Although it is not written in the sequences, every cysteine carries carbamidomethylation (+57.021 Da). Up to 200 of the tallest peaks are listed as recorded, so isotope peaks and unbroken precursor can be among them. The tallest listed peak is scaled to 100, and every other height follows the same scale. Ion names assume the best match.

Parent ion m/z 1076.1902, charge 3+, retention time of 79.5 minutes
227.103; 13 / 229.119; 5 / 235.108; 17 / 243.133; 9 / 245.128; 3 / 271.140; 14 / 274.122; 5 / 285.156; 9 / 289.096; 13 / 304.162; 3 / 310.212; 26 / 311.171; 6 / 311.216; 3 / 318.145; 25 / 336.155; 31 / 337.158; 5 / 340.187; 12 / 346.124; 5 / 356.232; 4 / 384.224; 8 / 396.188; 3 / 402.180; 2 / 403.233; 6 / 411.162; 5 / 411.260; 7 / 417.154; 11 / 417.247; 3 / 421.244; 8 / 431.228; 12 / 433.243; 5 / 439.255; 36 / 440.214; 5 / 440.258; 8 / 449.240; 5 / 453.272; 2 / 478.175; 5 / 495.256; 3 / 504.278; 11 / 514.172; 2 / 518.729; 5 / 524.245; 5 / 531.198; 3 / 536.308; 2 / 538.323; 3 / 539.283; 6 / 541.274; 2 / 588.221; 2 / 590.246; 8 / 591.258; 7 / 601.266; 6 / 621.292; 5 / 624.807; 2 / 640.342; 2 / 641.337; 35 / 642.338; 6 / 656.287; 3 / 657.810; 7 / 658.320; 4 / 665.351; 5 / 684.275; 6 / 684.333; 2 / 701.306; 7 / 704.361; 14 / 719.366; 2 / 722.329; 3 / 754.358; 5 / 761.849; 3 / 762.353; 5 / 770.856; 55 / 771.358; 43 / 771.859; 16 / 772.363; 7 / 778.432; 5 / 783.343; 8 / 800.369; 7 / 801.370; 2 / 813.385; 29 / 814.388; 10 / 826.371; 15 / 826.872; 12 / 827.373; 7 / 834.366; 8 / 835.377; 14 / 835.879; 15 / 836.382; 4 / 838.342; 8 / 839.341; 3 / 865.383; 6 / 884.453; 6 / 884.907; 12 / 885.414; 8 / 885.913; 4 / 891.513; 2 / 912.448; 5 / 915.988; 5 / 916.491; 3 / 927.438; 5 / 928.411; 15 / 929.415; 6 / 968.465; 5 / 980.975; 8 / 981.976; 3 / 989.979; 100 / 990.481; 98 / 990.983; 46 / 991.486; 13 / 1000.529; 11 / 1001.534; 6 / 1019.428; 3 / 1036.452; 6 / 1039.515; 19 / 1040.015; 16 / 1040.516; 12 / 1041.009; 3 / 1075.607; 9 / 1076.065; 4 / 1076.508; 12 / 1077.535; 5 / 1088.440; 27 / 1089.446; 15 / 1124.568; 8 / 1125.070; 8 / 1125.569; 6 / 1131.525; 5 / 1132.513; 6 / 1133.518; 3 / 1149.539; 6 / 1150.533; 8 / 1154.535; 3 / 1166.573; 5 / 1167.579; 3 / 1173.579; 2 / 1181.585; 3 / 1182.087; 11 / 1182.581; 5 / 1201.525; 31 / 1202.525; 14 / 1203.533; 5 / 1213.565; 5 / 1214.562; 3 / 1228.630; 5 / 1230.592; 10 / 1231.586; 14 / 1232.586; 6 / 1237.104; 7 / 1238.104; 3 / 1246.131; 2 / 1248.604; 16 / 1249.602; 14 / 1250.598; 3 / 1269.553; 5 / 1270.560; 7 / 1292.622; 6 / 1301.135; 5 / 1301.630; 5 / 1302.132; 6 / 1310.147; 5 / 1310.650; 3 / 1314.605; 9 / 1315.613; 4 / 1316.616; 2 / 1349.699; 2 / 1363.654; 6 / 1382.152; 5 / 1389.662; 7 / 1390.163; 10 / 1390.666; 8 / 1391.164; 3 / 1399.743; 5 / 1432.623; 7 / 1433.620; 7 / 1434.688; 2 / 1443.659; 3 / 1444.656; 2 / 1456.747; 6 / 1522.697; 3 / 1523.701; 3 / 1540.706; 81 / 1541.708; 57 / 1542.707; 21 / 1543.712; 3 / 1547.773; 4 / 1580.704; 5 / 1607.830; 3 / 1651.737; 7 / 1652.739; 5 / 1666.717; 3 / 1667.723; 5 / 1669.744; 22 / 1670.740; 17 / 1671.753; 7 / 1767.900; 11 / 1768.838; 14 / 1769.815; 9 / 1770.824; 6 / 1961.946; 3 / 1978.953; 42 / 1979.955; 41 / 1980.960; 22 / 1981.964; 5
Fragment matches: 989.979 = y17++, 990.481 = y17++ isotope, 1540.706 = y13, 1541.708 = y13 isotope, 770.856 = y13++, 990.983 = y17++ 2nd isotope, 771.358 = y13++ isotope, 1978.953 = y17, 1979.955 = y17 isotope, 439.255 = internal PIVE, 641.337 = y5, 336.155 = b3, 1201.525 = y10, 813.385 = y7, 1088.440 = y9, 310.212 = internal LVP, 318.145 = b3-H2O, 1669.744 = y14, 1980.960 = y17 2nd isotope, 1542.707 = y13 2nd isotope, 1039.515 = y18++, 1670.740 = y14 isotope, 235.108 = b2, 1040.015 = y18++ isotope, 771.859 = y13++ 2nd isotope, 1248.604 = b11, 826.371 = y14-H2O++, 835.879 = y14++ isotope, 1089.446 = y9 isotope, 928.411 = y8, 1202.525 = y10 isotope, 1231.586 = b11-NH3, 1249.602 = b11 isotope, 835.377 = y14++, 289.096 = internal CQ, 991.486 = y17++ 3rd isotope, 227.103 = internal EP, 431.228 = b4-H2O, 340.187 = internal PEI, 1040.516 = y18++ 2nd isotope, 884.907 = y15++, 826.872 = y14-H2O++ isotope, 417.154 = internal CQQ, 504.278 = y4, 1230.592 = b11-H2O, 814.388 = y7 isotope, 1390.163 = y24++ isotope, 285.156 = internal NGL, 243.133 = internal EI, 1314.605 = y11, 1124.568 = y20++, 421.244 = a4, 440.258 = internal PIVE isotope, 1125.070 = y20++ isotope, 1150.533 = b10 isotope, 885.414 = y15++ isotope, 384.224 = internal NGLV, 980.975 = y17-H2O++, 1390.666 = y24++ 2nd isotope, 827.373 = y14-H2O++ 2nd isotope, 1389.662 = y24++, 1651.737 = y14-H2O, 1237.104 = y22-NH3++, 657.810 = y11++, 772.363 = y13++ 3rd isotope, 591.258 = b5-H2O, 1671.753 = y14 2nd isotope, 1149.539 = b10, 1232.586 = b11-NH3 isotope, 865.383 = b7, 1302.132 = y23-NH3++ 2nd isotope, 642.338 = y5 isotope, 1036.452 = b9, 929.415 = y8 isotope, 1125.569 = y20++ 2nd isotope, 1132.513 = b10-NH3, 601.266 = y10++, 1131.525 = b10-H2O, 762.353 = y13-H2O++ isotope, 1981.964 = y17 3rd isotope, 1203.533 = y10 2nd isotope, 1301.135 = y23-NH3++, 665.351 = internal PIVEPE, 449.240 = b4, 1301.630 = y23-NH3++ isotope, 229.119 = internal VE, 1652.739 = y14-H2O isotope, 274.122 = internal IC, 337.158 = b3 isotope, 836.382 = y14++ 2nd isotope, 1315.613 = y11 isotope, 885.913 = y15++ 2nd isotope, 304.162 = y2, 761.849 = y13-H2O++, 1443.659 = y12, 1041.009 = y18++ 3rd isotope, 1543.712 = y13 3rd isotope, 1181.585 = y21++, 1523.701 = y13-H2O isotope, 1019.428 = b9-NH3, 1522.697 = y13-H2O, 417.247 = y3, 311.216 = internal LVP isotope, 722.329 = y12++, 1133.518 = b10-NH3 isotope, 1391.164 = y24++ 3rd isotope, 531.198 = internal CQQN, 1250.598 = b11 2nd isotope, 1444.656 = y12 isotope, 402.180 = internal ICQ, 1316.616 = y11 2nd isotope, 536.308 = internal PIVEP, 453.272 = internal PEIL
Peptide: YATICQQNGLVPIVEPEILCDGDHSLER (almost certain)
Explained intensity: 78% | Bonds covered: 21 of 27 | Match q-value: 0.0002 | Neutral mass: 3225.549 Da

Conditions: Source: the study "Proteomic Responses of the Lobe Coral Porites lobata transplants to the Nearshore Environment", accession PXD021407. Derived from Porites lobata. Experimental condition: material: coral fragment; extract: host S9 post-mitochondrial protein fraction, tryptic digest. Digestion was done with trypsin. How were the spectra acquired? On Q Exactive, using HCD.